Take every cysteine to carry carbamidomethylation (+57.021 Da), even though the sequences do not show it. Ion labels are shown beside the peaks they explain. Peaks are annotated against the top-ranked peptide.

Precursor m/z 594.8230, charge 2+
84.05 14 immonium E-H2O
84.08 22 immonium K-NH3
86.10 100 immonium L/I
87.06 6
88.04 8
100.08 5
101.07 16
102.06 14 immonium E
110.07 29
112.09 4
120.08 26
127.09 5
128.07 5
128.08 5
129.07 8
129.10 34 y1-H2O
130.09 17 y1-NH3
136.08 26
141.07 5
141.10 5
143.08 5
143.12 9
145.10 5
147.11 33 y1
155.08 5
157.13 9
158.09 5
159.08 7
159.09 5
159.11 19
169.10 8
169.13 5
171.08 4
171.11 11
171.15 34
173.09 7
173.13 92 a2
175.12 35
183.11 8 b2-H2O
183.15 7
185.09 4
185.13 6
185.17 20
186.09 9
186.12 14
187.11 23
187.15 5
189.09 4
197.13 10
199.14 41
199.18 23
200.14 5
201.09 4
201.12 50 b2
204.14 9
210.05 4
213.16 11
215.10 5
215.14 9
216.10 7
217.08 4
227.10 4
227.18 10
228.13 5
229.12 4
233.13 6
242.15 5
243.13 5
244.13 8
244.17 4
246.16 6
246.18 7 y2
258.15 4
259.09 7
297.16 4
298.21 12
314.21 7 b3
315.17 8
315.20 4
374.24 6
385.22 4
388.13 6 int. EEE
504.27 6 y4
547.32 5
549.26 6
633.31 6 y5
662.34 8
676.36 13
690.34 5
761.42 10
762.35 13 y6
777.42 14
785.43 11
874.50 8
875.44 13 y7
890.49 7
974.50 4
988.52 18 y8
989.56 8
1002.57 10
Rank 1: TVLLEEEEVK - very strong
Elemental formula: C52H89N11O20
Calculated monoisotopic mass: 1187.6285 Da
Precursor error: +2.4 ppm
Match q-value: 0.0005
Protein: NADP-dependent oxidoreductase domain-containing protein (CELE_F53F1.3, P91998)
Residues: 254-263
Species: Caenorhabditis elegans
Order not fixed by the main ion series: T1-V2
Probable second peptide in the scan: SVGAIVITGSER, 2+, precursor 594.84. Ions: y1 175.12, b2 187.11, b3 244.13, b4 315.17, y5 549.26, y8 874.50, y10 1002.57

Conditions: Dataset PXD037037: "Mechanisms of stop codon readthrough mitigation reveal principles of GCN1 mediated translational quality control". Organisms in this study: Caenorhabditis elegans and Homo sapiens. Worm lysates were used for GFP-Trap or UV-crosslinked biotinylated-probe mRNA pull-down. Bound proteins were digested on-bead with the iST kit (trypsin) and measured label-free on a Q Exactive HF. The proteins had been digested by trypsin. Which instrument and fragmentation? Q Exactive HF and HCD.